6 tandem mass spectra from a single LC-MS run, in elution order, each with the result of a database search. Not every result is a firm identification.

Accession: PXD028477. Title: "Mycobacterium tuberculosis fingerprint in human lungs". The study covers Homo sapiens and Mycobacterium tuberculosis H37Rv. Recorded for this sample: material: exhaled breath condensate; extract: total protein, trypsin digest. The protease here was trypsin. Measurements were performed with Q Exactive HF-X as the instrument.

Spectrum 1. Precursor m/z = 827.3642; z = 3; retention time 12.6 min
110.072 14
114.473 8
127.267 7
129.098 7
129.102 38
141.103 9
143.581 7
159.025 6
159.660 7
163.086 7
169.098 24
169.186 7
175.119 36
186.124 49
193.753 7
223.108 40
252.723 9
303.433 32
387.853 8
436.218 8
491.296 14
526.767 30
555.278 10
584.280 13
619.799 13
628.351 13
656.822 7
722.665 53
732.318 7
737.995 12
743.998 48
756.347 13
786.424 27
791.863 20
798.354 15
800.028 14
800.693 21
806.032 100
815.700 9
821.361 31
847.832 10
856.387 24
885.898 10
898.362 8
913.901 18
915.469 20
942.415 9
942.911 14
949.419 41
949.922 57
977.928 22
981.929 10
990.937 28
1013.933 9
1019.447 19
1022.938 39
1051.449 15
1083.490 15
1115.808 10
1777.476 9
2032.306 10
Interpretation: SYK[Carbamidomethyl]M[Oxidation]ADEAGSEADHEGTHSTKR
Confidence: leaning
Alternatives: [Carbamidomethyl]-SYKM[Oxidation]ADEAGSEADHEGTHSTKR - doubtful
The peaks do not settle the modification site.
Matched peaks for the leading candidate:
110.072 14 imm. H
114.473 8 ?
127.267 7 ?
129.098 7 ?
129.102 38 ?
141.103 9 ?
143.581 7 ?
159.025 6 ?
159.660 7 ?
163.086 7 ?
169.098 24 ?
169.186 7 ?
175.119 36 y1
186.124 49 ?
193.753 7 ?
223.108 40 a2
252.723 9 ?
303.433 32 ?
387.853 8 ?
436.218 8 b3
491.296 14 y4
526.767 30 y9^2
555.278 10 ?
584.280 13 y10^2
619.799 13 y11^2
628.351 13 y5
656.822 7 ?
722.665 53 ?
732.318 7 ?
737.995 12 ?
743.998 48 y20^3
756.347 13 y14^2
786.424 27 y7
791.863 20 y15^2
798.354 15 y21^3
800.028 14 ?
800.693 21 ?
806.032 100 precursor-CH4SO^3
815.700 9 ?
821.361 31 precursor-H2O^3
847.832 10 b15^2
856.387 24 y16^2
885.898 10 ?
898.362 8 b7
913.901 18 y17^2
915.469 20 y8
942.415 9 ?
942.911 14 ?
949.419 41 y18^2
949.922 57 y18^2 isotope
977.928 22 ?
981.929 10 ?
990.937 28 y19-CH4SO^2
1013.933 9 y19-H2O^2
1019.447 19 ?
1022.938 39 y19^2
1051.449 15 ?
1083.490 15 ?
1115.808 10 ?
1777.476 9 ?
2032.306 10 ?

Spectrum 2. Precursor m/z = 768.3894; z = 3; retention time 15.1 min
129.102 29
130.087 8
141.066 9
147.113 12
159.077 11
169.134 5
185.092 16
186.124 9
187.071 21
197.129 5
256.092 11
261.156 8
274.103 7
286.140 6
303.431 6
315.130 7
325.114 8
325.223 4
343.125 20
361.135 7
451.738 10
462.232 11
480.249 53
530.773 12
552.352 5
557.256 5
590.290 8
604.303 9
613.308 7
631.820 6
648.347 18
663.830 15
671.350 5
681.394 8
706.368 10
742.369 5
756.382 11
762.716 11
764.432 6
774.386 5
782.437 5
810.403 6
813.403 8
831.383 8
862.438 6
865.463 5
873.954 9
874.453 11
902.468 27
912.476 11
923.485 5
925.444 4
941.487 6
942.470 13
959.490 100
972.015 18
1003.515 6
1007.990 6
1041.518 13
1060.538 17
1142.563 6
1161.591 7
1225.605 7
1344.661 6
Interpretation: ADSSPVKAGVETTTPSK[Carbamidomethyl]QSNNK
Confidence: leaning
Alternatives: none
Matched peaks:
129.102 29 y1-H2O
130.087 8 y1-NH3
141.066 9 ?
147.113 12 y1
159.077 11 a2
169.134 5 int(PV-CO)
185.092 16 int(SP)
186.124 9 ?
187.071 21 b2
197.129 5 int(PV)
256.092 11 b3-H2O
261.156 8 y2
274.103 7 b3
286.140 6 int(GVE)
303.431 6 ?
315.130 7 ?
325.114 8 ?
325.223 4 int(PVK)
343.125 20 b4-H2O
361.135 7 b4
451.738 10 ?
462.232 11 y4
480.249 53 y8^2
530.773 12 y9^2
552.352 5 int(PVKAGV)
557.256 5 b6
590.290 8 y5
604.303 9 ?
613.308 7 b13-H2O^2
631.820 6 y11^2
648.347 18 ?
663.830 15 b14-H2O^2
671.350 5 ?
681.394 8 ?
706.368 10 y20^3
742.369 5 ?
756.382 11 b8
762.716 11 precursor-NH3^3
764.432 6 ?
774.386 5 y14^2
782.437 5 ?
810.403 6 ?
813.403 8 b9
831.383 8 ?
862.438 6 y7
865.463 5 ?
873.954 9 y16^2
874.453 11 y16^2 isotope
902.468 27 ?
912.476 11 b10
923.485 5 y17^2
925.444 4 ?
941.487 6 y8-H2O
942.470 13 y8-NH3
959.490 100 y8
972.015 18 y18^2
1003.515 6 ?
1007.990 6 ?
1041.518 13 b11
1060.538 17 y9
1142.563 6 b12
1161.591 7 y10
1225.605 7 b13-H2O
1344.661 6 b14

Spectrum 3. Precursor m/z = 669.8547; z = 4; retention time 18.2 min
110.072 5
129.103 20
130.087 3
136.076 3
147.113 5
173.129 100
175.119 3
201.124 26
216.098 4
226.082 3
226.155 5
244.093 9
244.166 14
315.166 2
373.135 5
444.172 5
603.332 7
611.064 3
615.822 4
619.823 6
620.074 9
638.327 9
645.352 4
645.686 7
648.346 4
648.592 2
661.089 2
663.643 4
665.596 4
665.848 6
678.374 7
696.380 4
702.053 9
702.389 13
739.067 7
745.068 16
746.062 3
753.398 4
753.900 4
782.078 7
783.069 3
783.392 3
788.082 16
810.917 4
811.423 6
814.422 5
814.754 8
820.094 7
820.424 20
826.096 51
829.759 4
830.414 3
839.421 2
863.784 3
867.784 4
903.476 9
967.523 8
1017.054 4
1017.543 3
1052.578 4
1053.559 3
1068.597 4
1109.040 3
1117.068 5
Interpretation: SLNEEAVKK[Carbamidomethyl]DNSVHWERPQKPK
Confidence: leaning
Alternatives: none
Matched peaks:
110.072 5 imm. H
129.103 20 y1-H2O
130.087 3 y1-NH3
136.076 3 ?
147.113 5 y1
173.129 100 a2
175.119 3 ?
201.124 26 b2
216.098 4 int(NE-CO)
226.082 3 int(NE-H2O)
226.155 5 y2-H2O
244.093 9 int(NE)
244.166 14 y2
315.166 2 b3
373.135 5 int(NEE)
444.172 5 int(NEEA)
603.332 7 y9^2
611.064 3 ?
615.822 4 ?
619.823 6 y20^4
620.074 9 y20^4 isotope
638.327 9 ?
645.352 4 y15^3
645.686 7 y15^3 isotope
648.346 4 ?
648.592 2 ?
661.089 2 ?
663.643 4 ?
665.596 4 precursor-NH3^4
665.848 6 precursor-NH3^4 isotope
678.374 7 y16^3
696.380 4 y11^2
702.053 9 y17^3
702.389 13 y17^3 isotope
739.067 7 ?
745.068 16 y18^3
746.062 3 ?
753.398 4 y12^2
753.900 4 y12^2 isotope
782.078 7 ?
783.069 3 ?
783.392 3 ?
788.082 16 y19^3
810.917 4 y13^2
811.423 6 y13^2 isotope
814.422 5 ?
814.754 8 ?
820.094 7 ?
820.424 20 ?
826.096 51 y20^3
829.759 4 ?
830.414 3 ?
839.421 2 ?
863.784 3 y21^3
867.784 4 ?
903.476 9 y14^2
967.523 8 y15^2
1017.054 4 y16^2
1017.543 3 ?
1052.578 4 y17^2
1053.559 3 ?
1068.597 4 y8
1109.040 3 ?
1117.068 5 ?

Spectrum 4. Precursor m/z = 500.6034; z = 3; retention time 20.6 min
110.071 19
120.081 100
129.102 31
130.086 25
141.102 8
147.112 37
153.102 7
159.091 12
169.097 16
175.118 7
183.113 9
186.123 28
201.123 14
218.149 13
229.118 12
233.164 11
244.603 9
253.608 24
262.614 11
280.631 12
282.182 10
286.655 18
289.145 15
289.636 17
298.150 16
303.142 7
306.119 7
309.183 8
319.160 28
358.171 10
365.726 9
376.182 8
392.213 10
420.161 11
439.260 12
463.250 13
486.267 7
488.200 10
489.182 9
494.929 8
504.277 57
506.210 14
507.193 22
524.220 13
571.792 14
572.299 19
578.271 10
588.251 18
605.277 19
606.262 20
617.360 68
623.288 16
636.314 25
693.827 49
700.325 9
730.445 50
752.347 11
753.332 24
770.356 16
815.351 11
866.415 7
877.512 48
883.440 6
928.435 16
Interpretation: QGHNSVFLIKGD[Carbamidomethyl]K
Confidence: tentative
Alternatives: QGHNSVFLIK[Carbamidomethyl]GDK - doubtful
The peaks do not settle the modification site.
Matched peaks for the leading candidate:
110.071 19 imm. H
120.081 100 imm. F
129.102 31 y1-H2O
130.086 25 y1-NH3
141.102 8 ?
147.112 37 y1
153.102 7 ?
159.091 12 ?
169.097 16 ?
175.118 7 ?
183.113 9 ?
186.123 28 int(KG)
201.123 14 ?
218.149 13 ?
229.118 12 ?
233.164 11 ?
244.603 9 ?
253.608 24 b5-H2O^2
262.614 11 b5^2
280.631 12 ?
282.182 10 ?
286.655 18 ?
289.145 15 ?
289.636 17 ?
298.150 16 ?
303.142 7 b6-H2O^2
306.119 7 b3-NH3
309.183 8 y5^2
319.160 28 y2
358.171 10 y3-H2O
365.726 9 y6^2
376.182 8 y3
392.213 10 ?
420.161 11 b4-NH3
439.260 12 y7^2
463.250 13 ?
486.267 7 y4-H2O
488.200 10 ?
489.182 9 ?
494.929 8 precursor-NH3^3
504.277 57 y4
506.210 14 b5-H2O
507.193 22 b5-NH3
524.220 13 b5
571.792 14 ?
572.299 19 ?
578.271 10 ?
588.251 18 ?
605.277 19 b6-H2O
606.262 20 b6-NH3
617.360 68 y5
623.288 16 b6
636.314 25 ?
693.827 49 ?
700.325 9 ?
730.445 50 y6
752.347 11 b7-H2O
753.332 24 b7-NH3
770.356 16 b7
815.351 11 ?
866.415 7 b8-NH3
877.512 48 y7
883.440 6 b8
928.435 16 ?

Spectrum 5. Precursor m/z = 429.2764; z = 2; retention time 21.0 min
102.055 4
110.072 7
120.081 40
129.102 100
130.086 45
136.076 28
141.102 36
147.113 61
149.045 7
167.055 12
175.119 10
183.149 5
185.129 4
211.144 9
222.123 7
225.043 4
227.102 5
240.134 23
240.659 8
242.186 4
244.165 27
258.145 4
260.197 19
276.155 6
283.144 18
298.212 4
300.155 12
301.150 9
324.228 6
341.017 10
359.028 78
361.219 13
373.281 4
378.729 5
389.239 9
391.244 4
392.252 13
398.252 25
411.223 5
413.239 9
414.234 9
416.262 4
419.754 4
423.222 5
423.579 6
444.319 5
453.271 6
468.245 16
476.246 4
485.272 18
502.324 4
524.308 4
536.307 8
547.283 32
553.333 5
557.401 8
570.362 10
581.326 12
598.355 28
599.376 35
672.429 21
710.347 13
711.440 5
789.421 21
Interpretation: K[Carbamidomethyl]DIALLK
Confidence: leaning
Alternatives: [Carbamidomethyl]-KDIALLK - doubtful
The peaks do not settle the modification site.
Matched peaks for the leading candidate:
102.055 4 ?
110.072 7 ?
120.081 40 ?
129.102 100 y1-H2O
130.086 45 y1-NH3
136.076 28 ?
141.102 36 ?
147.113 61 y1
149.045 7 ?
167.055 12 ?
175.119 10 ?
183.149 5 ?
185.129 4 ?
211.144 9 ?
222.123 7 ?
225.043 4 ?
227.102 5 ?
240.134 23 ?
240.659 8 ?
242.186 4 y2-H2O
244.165 27 ?
258.145 4 ?
260.197 19 y2
276.155 6 ?
283.144 18 ?
298.212 4 int(IAL)
300.155 12 int(DIA)
301.150 9 b2
324.228 6 ?
341.017 10 ?
359.028 78 ?
361.219 13 ?
373.281 4 y3
378.729 5 ?
389.239 9 ?
391.244 4 ?
392.252 13 ?
398.252 25 ?
411.223 5 ?
413.239 9 int(DIAL)
414.234 9 b3
416.262 4 ?
419.754 4 ?
423.222 5 ?
423.579 6 ?
444.319 5 y4
453.271 6 ?
468.245 16 b4-NH3
476.246 4 ?
485.272 18 b4
502.324 4 ?
524.308 4 ?
536.307 8 ?
547.283 32 ?
553.333 5 ?
557.401 8 y5
570.362 10 a5
581.326 12 b5-NH3
598.355 28 b5
599.376 35 ?
672.429 21 y6
710.347 13 ?
711.440 5 b6
789.421 21 ?

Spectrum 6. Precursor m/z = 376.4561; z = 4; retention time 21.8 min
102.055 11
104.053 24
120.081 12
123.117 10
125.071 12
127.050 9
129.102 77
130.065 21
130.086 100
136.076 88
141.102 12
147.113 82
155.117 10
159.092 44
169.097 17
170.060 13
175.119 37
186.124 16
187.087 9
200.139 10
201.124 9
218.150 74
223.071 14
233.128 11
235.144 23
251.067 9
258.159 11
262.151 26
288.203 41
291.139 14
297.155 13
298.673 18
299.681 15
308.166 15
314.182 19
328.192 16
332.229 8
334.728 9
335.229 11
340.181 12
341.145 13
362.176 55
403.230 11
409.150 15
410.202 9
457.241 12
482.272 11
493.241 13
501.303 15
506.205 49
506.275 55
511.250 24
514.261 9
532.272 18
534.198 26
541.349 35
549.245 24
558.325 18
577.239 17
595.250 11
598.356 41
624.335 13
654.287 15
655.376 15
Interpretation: GDK[Carbamidomethyl]VWVYPPEKK
Confidence: doubtful
Alternatives: GDKVWVYPPEK[Carbamidomethyl]K - doubtful; [Carbamidomethyl]-GDKVWVYPPEKK - doubtful
The peaks do not settle the modification site.
Matched peaks for the leading candidate:
102.055 11 imm. E
104.053 24 ?
120.081 12 ?
123.117 10 ?
125.071 12 ?
127.050 9 ?
129.102 77 y1-H2O
130.065 21 ?
130.086 100 y1-NH3
136.076 88 imm. Y
141.102 12 ?
147.113 82 y1
155.117 10 ?
159.092 44 imm. W
169.097 17 ?
170.060 13 ?
175.119 37 ?
186.124 16 ?
187.087 9 ?
200.139 10 ?
201.124 9 ?
218.150 74 ?
223.071 14 ?
233.128 11 ?
235.144 23 ?
251.067 9 ?
258.159 11 ?
262.151 26 ?
288.203 41 ?
291.139 14 ?
297.155 13 ?
298.673 18 ?
299.681 15 y5^2
308.166 15 ?
314.182 19 ?
328.192 16 ?
332.229 8 ?
334.728 9 ?
335.229 11 ?
340.181 12 ?
341.145 13 b3-NH3
362.176 55 ?
403.230 11 ?
409.150 15 ?
410.202 9 ?
457.241 12 b4
482.272 11 ?
493.241 13 b8-NH3^2
501.303 15 y4
506.205 49 ?
506.275 55 ?
511.250 24 ?
514.261 9 ?
532.272 18 ?
534.198 26 ?
541.349 35 ?
549.245 24 ?
558.325 18 ?
577.239 17 ?
595.250 11 ?
598.356 41 y5
624.335 13 ?
654.287 15 ?
655.376 15 ?